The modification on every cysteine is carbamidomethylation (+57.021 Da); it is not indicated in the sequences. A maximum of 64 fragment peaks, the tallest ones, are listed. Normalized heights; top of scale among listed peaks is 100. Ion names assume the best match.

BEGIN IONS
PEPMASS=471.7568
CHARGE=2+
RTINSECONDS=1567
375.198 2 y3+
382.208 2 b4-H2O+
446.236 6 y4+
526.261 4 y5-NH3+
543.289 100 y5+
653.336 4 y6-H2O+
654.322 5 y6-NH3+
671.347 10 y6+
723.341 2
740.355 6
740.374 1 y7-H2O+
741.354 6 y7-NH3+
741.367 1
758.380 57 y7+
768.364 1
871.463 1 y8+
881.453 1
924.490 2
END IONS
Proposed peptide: ALSQPAAER [uncertain]; or AISQPAAER [uncertain]
I/L variants: identical fragment masses.
Neutral mass: 941.499 Da

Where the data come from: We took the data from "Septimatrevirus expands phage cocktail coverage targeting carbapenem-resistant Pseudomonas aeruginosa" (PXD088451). Proteolysis: trypsin. Instrument = timsTOF HT.